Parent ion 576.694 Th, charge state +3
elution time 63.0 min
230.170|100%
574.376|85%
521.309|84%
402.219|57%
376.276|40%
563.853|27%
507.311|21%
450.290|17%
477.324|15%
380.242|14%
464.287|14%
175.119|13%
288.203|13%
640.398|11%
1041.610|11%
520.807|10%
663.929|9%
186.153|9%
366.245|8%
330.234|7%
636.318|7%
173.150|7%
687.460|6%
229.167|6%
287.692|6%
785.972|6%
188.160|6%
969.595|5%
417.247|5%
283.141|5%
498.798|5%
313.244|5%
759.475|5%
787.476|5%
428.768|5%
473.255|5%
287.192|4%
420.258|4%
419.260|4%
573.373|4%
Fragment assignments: 376.28 [y1 +K[+229.1629]]; 477.32 [y2 +T]; 574.38 [y3 +P]; 287.69 [y3(2+)]; 687.46 [y4 +I]; 969.60 [y7 +PAN]; 663.93 [y8(2+) +K[+229.1629]]; 287.19 [b1 +[+229.1629]-G]; 402.22 [b2 +D]; 759.48 [b3 +K[+229.1629]]; 380.24 [b3(2+)]; 428.77 [b4(2+) +P]; 464.29 [b5(2+) +A]; 1041.61 [b6 +N]; 521.31 [b6(2+)]; 420.26 [b4-NH3(2+)]; 283.14 [int. PAN]; 640.40 [int. K[+229.1629]PAN]; 230.17 [intact tag]
Putative peptide: [+229.1629]-GDK[+229.1629]PANIPTK[+229.1629]
Estimated confidence: 99%
Alternatives: none
Modified residues: a TMT 6/10/11-plex tag on the N-terminus, a TMT 6/10/11-plex tag on K3 and a TMT 6/10/11-plex tag on K10; Elemental formula: C69[13C]12H137N16[15N]3O21; Calculated monoisotopic mass: 1727.0550 Da; Cleavages seen: 9 of 9; Observed mass: 1727.060 Da; Cleavage: one end was not made by the enzyme; Order not shown by the fragments: none

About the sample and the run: Biological source: Emiliania huxleyi. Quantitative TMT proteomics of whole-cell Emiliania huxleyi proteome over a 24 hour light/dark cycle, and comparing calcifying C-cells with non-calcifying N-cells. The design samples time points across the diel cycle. Digestion of the proteins employed trypsin. Instrument and fragmentation method: Q Exactive HF, HCD.